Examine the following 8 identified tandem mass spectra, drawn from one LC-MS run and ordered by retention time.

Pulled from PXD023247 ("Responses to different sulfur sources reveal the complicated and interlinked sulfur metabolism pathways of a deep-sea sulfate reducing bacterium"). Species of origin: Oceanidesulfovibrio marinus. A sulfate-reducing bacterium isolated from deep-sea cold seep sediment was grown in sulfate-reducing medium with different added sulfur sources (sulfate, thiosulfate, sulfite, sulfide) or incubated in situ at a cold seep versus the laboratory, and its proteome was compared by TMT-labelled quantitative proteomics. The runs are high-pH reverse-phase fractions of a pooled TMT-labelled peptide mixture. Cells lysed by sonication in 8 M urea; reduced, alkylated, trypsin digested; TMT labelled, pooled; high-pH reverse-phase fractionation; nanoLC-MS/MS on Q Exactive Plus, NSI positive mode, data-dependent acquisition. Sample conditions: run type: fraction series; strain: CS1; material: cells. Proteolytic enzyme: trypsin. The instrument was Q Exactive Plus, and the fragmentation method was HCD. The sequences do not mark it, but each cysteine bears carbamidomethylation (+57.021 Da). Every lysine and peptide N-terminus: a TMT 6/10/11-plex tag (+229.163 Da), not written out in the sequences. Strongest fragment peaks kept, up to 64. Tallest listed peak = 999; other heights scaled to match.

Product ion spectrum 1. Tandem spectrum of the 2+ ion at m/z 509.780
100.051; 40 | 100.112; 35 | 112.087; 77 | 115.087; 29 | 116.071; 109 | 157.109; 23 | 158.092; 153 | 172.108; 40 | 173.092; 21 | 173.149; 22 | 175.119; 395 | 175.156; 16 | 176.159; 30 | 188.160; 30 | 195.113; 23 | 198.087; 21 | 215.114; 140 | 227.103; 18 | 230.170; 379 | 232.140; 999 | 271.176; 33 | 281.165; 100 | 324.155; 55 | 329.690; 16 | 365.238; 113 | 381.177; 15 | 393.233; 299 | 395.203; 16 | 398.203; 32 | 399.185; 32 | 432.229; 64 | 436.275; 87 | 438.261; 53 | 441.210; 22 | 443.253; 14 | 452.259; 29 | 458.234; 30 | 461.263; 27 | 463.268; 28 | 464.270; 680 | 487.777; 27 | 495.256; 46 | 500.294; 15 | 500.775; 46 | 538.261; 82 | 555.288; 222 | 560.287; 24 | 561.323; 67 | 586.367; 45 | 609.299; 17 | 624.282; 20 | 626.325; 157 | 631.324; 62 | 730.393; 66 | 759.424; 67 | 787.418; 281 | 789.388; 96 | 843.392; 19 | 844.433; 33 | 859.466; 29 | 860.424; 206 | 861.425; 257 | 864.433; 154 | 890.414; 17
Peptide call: YAPPEGR - 0.98
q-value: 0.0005
Identified fragments: {"112.087": "imm(R-NH3)", "157.109": "y1-H2O", "158.092": "y1-NH3", "175.119": "y1", "195.113": "PP internal", "215.114": "y2-NH3", "227.103": "PE internal", "230.170": "intact tag", "232.140": "y2", "324.155": "PPE internal", "365.238": "a1", "381.177": "PPEG internal", "393.233": "b1", "436.275": "a2", "441.210": "y4-NH3", "458.234": "y4", "464.270": "b2", "500.775": "precursor-H2O++", "538.261": "y5-NH3", "555.288": "y5", "561.323": "b3", "609.299": "y6-NH3", "626.325": "y6", "759.424": "a5", "787.418": "b5", "844.433": "b6"}

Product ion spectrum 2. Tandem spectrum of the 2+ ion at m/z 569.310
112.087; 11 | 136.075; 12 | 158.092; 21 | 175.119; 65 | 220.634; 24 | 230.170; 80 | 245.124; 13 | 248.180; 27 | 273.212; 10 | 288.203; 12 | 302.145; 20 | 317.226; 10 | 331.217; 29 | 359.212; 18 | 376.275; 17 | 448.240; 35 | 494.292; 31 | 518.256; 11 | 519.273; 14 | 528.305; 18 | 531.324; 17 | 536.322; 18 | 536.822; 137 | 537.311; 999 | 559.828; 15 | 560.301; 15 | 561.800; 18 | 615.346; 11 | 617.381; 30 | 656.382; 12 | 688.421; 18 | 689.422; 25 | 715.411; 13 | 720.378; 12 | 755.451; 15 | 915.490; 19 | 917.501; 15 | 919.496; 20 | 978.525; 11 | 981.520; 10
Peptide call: EM[Oxidation]TIVGSR - 0.90
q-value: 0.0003
Identified fragments: {"112.087": "imm(R-NH3)", "158.092": "y1-NH3", "175.119": "y1", "230.170": "intact tag", "245.124": "y2-NH3", "302.145": "y3-NH3", "331.217": "a1", "359.212": "b1", "531.324": "y5", "537.311": "precursor-CH4SO++", "560.301": "precursor-H2O++", "615.346": "y6-NH3", "656.382": "b4-CH4SO", "715.411": "y7-CH4SO", "720.378": "b4", "755.451": "b5-CH4SO"}

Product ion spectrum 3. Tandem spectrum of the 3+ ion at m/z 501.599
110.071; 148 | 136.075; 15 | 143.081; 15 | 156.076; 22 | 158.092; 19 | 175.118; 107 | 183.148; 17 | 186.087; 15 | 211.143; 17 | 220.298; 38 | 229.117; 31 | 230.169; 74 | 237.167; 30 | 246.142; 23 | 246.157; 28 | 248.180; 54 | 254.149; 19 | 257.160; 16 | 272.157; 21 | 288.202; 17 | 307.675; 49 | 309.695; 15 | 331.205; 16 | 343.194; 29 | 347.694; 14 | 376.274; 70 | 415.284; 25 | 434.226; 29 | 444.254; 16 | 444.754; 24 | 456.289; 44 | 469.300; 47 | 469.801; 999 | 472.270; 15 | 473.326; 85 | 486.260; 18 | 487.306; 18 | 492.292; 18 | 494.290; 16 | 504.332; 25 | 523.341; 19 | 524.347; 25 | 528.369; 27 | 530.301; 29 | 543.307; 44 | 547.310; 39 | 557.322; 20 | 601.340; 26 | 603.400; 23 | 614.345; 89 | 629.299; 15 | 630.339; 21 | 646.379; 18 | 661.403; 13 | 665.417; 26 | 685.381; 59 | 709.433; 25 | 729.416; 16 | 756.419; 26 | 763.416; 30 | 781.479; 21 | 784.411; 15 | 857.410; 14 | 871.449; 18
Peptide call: GM[Oxidation]LVVENGPDAR - 0.90
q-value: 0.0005
Protein match: GAK system ATP-grasp enzyme (DQK91_12535, A0A6P1ZIP2)
Taxon: Oceanidesulfovibrio marinus
Identified fragments: {"158.092": "y1-NH3", "175.118": "y1", "230.169": "intact tag", "246.157": "y2", "434.226": "b2", "547.310": "b3", "629.299": "y6", "646.379": "b4", "857.410": "y8"}

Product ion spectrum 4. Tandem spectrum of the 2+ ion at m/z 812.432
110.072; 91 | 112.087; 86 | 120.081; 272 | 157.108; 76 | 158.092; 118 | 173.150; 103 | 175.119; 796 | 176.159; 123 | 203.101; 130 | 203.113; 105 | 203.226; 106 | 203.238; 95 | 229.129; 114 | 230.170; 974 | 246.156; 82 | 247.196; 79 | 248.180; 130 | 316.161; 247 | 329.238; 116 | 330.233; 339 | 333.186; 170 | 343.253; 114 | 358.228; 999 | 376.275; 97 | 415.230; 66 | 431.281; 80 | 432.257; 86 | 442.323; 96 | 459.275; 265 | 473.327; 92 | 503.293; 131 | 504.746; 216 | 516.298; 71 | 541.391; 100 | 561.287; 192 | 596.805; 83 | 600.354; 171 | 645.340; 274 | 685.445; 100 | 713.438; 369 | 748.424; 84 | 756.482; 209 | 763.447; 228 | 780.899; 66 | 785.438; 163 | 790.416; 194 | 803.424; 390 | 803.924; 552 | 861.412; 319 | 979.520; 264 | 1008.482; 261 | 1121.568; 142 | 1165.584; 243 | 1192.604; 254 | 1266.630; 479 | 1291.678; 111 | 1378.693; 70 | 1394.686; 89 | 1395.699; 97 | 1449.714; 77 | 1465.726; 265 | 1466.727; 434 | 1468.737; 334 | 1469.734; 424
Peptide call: QTGESEFLAVSAR - 0.99
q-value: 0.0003
Protein match: Type I-E CRISPR-associated protein Cas6/Cse3/CasE (cas6e, A0ABX6NEJ7)
Taxon: Oceanidesulfovibrio marinus
Identified fragments: {"112.087": "imm(R-NH3)", "120.081": "imm(F)", "157.108": "y1-H2O", "158.092": "y1-NH3", "175.119": "y1", "229.129": "y2-NH3", "230.170": "intact tag", "246.156": "y2", "316.161": "y3-NH3", "330.233": "a1", "333.186": "y3", "358.228": "b1", "415.230": "y4-NH3", "431.281": "a2", "432.257": "y4", "459.275": "b2", "503.293": "y5", "516.298": "b3", "645.340": "b4", "763.447": "y7", "803.424": "precursor-H2O++", "803.924": "precursor-NH3++", "861.412": "b6", "979.520": "y9", "1008.482": "b7", "1121.568": "b8", "1165.584": "y11", "1192.604": "b9", "1266.630": "y12", "1291.678": "b10", "1378.693": "b11"}

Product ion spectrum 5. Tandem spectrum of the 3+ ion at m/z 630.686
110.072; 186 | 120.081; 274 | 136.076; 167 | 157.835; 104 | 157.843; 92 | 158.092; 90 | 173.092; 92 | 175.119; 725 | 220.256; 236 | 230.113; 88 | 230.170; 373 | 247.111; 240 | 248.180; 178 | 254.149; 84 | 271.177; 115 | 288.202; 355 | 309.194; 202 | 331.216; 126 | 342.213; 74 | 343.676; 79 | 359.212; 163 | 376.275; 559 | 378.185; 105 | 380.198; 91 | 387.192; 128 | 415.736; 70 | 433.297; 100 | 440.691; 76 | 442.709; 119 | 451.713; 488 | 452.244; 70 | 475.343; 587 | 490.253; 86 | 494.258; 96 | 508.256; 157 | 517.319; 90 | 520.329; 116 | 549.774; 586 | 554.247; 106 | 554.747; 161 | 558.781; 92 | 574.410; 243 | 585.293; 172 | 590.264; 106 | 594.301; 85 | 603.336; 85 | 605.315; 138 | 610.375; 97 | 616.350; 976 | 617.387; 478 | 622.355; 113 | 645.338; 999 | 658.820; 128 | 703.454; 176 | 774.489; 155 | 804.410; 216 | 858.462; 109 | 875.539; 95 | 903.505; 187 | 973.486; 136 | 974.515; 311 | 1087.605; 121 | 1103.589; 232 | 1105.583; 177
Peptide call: LDM[Oxidation]PGVSTNLPSGK - 0.90
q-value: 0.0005
Protein match: ATP-dependent helicase (DQK91_13335, A0A6P1ZEV6)
Taxon: Oceanidesulfovibrio marinus
Identified fragments: {"230.170": "intact tag", "309.194": "y4++", "376.275": "y1", "433.297": "y2", "520.329": "y3", "605.315": "b3", "617.387": "y4", "858.462": "b6"}
Probably co-isolated: EMLSNVAIR [z=2] - y1 175.119, y2 288.202, b2 490.253, b3 603.336, b5 804.410, y8 903.505, b7 974.515, b8 1087.605

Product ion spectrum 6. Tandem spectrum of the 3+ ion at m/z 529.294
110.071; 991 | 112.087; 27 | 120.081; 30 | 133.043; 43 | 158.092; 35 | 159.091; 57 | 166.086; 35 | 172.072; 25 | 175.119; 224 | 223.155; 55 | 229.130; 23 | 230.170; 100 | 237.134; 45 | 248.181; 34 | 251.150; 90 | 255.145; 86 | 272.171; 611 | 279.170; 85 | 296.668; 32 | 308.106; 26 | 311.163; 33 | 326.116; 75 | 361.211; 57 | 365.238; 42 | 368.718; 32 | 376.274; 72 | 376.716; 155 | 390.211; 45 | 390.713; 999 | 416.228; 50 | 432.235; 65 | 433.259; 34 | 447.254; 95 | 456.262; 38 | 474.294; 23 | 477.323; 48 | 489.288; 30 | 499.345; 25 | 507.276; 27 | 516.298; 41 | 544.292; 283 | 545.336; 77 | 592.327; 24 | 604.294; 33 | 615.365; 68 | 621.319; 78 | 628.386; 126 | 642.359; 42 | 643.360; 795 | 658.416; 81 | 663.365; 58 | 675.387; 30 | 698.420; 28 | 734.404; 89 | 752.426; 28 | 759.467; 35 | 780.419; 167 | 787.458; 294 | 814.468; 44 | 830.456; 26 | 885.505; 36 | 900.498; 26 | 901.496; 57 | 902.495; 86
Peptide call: SFQAALDM[Oxidation]TK - 0.90
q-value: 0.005
Identified fragments: {"120.081": "imm(F)", "230.170": "intact tag", "376.274": "y1", "477.323": "y2", "592.327": "b3", "663.365": "b4", "675.387": "y4-CH4SO", "734.404": "b5", "830.456": "b6-NH3"}

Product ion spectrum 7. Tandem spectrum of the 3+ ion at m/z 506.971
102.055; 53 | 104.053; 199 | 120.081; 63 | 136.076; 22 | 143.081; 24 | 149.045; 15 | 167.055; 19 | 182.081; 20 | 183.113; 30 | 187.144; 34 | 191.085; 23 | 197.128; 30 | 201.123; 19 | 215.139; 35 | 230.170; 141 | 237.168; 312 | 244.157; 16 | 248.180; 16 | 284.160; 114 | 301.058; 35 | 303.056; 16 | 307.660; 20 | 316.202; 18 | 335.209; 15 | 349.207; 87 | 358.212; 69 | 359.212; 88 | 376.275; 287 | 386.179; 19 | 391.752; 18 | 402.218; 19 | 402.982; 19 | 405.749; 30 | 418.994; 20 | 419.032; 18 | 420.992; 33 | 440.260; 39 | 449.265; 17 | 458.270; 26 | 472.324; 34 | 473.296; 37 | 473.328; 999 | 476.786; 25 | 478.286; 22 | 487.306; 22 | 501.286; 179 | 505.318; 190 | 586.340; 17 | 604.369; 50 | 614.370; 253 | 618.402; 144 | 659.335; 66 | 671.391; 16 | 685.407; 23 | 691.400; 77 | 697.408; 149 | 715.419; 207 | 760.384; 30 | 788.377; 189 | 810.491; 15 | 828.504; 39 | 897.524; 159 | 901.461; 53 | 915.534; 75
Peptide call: DGVLTLSMPK - 0.99
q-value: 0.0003
Protein match: Hsp20/alpha crystallin family protein (DQK91_00595, A0A6P1ZPM8)
Taxon: Oceanidesulfovibrio marinus
Identified fragments: {"104.053": "imm(M)", "183.113": "LS-H2O internal", "187.144": "LT-CO internal", "197.128": "LT-H2O internal", "201.123": "LS internal", "215.139": "LT internal", "230.170": "intact tag", "237.168": "y2++", "376.275": "y1", "402.218": "b2", "473.296": "a3", "473.328": "y2", "501.286": "b3", "604.369": "y3", "614.370": "b4", "691.400": "y4", "697.408": "b5-H2O", "715.419": "b5", "810.491": "b6-H2O", "828.504": "b6", "897.524": "b7-H2O", "915.534": "b7"}
Probably co-isolated: EWNELLEK [z=3] - y2 505.318, y3 618.402, b3 659.335, b4 788.377, b5 901.461

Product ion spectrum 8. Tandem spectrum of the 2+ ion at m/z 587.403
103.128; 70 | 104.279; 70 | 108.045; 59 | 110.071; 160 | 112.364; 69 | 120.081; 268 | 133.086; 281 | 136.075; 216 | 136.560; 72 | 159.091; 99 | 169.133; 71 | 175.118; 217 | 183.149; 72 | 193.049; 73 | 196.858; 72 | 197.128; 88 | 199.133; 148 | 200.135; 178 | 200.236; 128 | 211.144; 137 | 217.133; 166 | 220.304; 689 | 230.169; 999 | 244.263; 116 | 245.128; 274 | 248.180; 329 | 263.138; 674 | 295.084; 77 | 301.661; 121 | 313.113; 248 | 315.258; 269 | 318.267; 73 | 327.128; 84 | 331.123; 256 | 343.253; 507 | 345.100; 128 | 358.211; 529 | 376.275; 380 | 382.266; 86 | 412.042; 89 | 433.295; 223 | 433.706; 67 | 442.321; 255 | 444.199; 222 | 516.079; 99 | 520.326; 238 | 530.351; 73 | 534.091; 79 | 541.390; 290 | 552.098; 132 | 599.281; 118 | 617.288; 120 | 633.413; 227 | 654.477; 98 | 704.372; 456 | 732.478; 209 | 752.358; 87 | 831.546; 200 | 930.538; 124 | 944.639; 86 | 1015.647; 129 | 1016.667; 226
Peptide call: IVVLSGK - 0.99
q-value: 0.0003
Identified fragments: {"230.169": "intact tag", "315.258": "a1", "343.253": "b1", "376.275": "y1", "433.295": "y2", "442.321": "b2", "520.326": "y3", "541.390": "b3", "633.413": "y4", "654.477": "b4", "732.478": "y5", "831.546": "y6"}